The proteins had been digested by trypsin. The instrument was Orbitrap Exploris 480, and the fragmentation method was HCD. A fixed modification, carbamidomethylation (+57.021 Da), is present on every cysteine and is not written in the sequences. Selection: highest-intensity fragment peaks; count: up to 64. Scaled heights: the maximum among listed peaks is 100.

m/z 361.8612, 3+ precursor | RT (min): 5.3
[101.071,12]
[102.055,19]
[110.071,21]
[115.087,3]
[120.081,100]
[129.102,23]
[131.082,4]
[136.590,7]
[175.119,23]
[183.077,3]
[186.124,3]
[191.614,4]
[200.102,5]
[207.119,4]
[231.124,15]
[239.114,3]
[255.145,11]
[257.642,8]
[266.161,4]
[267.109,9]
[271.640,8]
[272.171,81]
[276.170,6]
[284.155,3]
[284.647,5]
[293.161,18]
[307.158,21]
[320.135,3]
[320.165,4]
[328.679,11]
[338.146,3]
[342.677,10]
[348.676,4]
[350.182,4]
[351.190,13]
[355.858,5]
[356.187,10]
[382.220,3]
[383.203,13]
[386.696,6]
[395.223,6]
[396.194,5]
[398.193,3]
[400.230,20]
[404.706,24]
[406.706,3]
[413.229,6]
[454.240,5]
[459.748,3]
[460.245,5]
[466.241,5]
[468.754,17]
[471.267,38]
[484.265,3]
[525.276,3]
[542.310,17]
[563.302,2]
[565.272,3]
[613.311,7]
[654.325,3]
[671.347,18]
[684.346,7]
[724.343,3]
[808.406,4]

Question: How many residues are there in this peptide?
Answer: The peptide is 9 residues long.

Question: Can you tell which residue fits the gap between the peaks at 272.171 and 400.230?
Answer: A gap of 128.059 fits glutamine (Q), residue mass 128.059.

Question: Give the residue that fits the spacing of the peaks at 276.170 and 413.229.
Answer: Between the peaks lies a gap of 137.059, matching histidine (H), for which the residue mass is 137.059.

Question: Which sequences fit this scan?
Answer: FKHEAAQPR (99%)

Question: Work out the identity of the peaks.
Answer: immonium F at 120.081, y2 at 272.171, y4 at 471.267, y7(2+) at 404.706, y1 at 175.119, b5(2+) at 307.158, immonium H at 110.071, y3 at 400.230, immonium E at 102.055, y6 at 671.347, y8(2+) at 468.754, y5 at 542.310, y3-17 at 383.203, immonium Q at 101.071, y2-17 at 255.145, b6(2+) at 342.677, prec-17(3+) at 356.187, int. HE at 267.109, b4(2+) at 271.640, b5 at 613.311, y2(2+) at 136.590, b6 at 684.346, b3 at 413.229, b3-18 at 395.223, b2 at 276.170, y8-17(2+) at 460.245, y4-17 at 454.240, int. KHEA at 466.241, prec-18(3+) at 355.858, y7-17(2+) at 396.194, int. AQ at 200.102, b3(2+) at 207.119, int. KH at 266.161, y7 at 808.406, y3-18 at 382.220, y5-17 at 525.276, int. HEA at 338.146, y8-18(2+) at 459.748, int. HEA-18 at 320.135, b7(2+) at 406.706, y6-17 at 654.325, int. HE-28 at 239.114, b7-17(2+) at 398.193